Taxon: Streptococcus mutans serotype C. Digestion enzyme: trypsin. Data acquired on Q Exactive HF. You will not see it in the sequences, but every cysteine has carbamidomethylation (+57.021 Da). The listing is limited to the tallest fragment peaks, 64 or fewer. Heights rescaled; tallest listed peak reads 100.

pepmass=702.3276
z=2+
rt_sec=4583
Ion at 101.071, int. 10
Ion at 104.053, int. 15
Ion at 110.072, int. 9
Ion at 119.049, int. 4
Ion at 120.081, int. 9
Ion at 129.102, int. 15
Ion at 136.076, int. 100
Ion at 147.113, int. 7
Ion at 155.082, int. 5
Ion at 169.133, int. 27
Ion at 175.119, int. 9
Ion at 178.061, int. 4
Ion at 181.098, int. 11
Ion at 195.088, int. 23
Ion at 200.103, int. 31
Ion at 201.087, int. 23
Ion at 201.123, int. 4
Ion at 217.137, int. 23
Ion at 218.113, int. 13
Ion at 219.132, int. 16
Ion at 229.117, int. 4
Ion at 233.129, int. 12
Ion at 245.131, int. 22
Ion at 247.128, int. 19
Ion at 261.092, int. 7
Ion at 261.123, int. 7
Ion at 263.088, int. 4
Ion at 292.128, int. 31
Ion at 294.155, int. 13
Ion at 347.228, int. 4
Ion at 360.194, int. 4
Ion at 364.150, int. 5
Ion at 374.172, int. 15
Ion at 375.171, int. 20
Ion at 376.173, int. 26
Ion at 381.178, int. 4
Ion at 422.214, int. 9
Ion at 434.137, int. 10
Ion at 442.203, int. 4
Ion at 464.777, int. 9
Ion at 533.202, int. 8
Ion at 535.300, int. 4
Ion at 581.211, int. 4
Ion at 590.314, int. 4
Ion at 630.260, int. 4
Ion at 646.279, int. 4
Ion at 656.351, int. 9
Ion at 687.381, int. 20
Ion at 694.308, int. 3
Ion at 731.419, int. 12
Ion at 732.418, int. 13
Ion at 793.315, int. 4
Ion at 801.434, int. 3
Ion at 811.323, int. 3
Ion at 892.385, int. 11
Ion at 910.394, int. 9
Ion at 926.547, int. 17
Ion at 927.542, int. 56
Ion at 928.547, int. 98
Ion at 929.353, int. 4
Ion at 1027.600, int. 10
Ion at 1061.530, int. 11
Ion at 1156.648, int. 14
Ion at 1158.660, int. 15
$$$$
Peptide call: YTICSGEVIYQA
Conf.: probable
PTMs: only the fixed ones
Calculated mass: 1402.6439 Da
Mass error: -2.3 ppm
Protein: Dihydroorotase (pyrC, A0AAX1K3H1)
Location: 411-422
Taxon: Streptococcus mutans
Fragment assignments: 101.07 -> imm(Q), 136.08 -> imm(Y), 200.10 -> y2-H2O, 201.09 -> y2-NH3, 218.11 -> y2, 360.19 -> b3-H2O, 364.15 -> y3-NH3, 381.18 -> y3, 793.32 -> b7-H2O, 811.32 -> b7, 892.39 -> b8-H2O, 910.39 -> b8
Another precursor seems to contribute: GHVQITDKSNVMMTSIPYNPGWTVK (4+), giving 147.11 -> y1, 195.09 -> b2, 294.16 -> b3, 347.23 -> y3, 422.21 -> b4, 535.30 -> b5, 687.38 -> y6